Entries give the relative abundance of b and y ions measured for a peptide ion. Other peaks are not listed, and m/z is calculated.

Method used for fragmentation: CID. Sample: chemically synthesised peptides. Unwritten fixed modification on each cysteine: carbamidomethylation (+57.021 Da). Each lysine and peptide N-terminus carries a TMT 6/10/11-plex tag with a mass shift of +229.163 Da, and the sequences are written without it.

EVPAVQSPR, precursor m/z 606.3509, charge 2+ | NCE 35
- (175.119 1) <y1>
- (272.172 4) <y2>
- (359.204 57) <y3>
- (458.281 53) <b2>
- (487.262 4) <y4>
- (555.334 2) <b3>
- (586.331 3) <y5>
- (626.371 17) <b4>
- (657.368 3) <y6>
- (725.440 22) <b5>
- (754.421 100) <y7>
- (853.489 56) <y8>
- (940.530 22) <b7>
- (1037.583 3) <b8>

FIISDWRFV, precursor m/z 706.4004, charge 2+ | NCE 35
- (377.239 5) <b1>
- (490.323 7) <b2>
- (574.327 10) <b7++>
- (603.407 5) <b3>
- (607.335 100) <y4>
- (647.861 6) <b8++>
- (690.439 2) <b4>
- (805.466 97) <b5>
- (809.394 2) <y6>
- (922.478 4) <y7>
- (991.545 1) <b6>
- (1035.562 4) <y8>

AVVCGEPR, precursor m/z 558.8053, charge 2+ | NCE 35
- (175.119 10) <y1>
- (272.172 70) <y2>
- (301.207 9) <b1>
- (359.171 5) <y6++>
- (400.276 12) <b2>
- (401.214 3) <y3>
- (458.236 3) <y4>
- (499.344 11) <b3>
- (618.266 4) <y5>
- (659.375 7) <b4>
- (716.396 6) <b5>
- (717.335 11) <y6>
- (816.403 9) <y7>
- (845.439 100) <b6>
- (942.492 5) <b7>

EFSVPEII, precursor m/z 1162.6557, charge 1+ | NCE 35
- (359.213 5) <b1>
- (471.281 3) <y4>
- (506.281 12) <b2>
- (593.313 35) <b3>
- (692.382 89) <b4>
- (789.434 3) <b5>
- (804.450 2) <y7>
- (918.477 27) <b6>
- (1031.561 100) <b7>